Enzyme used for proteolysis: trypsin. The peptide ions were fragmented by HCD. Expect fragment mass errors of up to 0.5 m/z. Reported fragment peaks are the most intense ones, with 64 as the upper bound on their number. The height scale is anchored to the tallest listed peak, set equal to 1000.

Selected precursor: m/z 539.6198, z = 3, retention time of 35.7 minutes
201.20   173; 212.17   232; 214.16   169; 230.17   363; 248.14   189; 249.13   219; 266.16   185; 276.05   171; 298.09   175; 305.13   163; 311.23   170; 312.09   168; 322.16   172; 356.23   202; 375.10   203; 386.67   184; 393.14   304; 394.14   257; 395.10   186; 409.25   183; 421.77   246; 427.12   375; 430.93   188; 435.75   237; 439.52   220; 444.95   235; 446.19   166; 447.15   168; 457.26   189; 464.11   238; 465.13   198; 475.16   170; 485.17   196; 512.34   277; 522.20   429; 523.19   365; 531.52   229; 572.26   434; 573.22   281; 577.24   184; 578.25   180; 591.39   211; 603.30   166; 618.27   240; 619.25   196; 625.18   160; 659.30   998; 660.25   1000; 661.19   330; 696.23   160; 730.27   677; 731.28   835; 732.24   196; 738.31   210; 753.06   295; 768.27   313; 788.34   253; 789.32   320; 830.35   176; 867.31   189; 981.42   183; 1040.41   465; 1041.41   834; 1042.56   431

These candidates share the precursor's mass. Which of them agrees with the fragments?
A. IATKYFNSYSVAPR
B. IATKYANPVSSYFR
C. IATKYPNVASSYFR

Candidate C. The number of matched b and y ions is 3 for A, 7 for B and 10 for C.

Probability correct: 99%
Peak labels: 305.13 [y2-NH3], 322.16 [y2], 485.17 [y3], 572.26 [y4], 577.24 [b5], 659.30 [y5], 730.27 [y6], 788.34 [b7], 1040.41 [y9]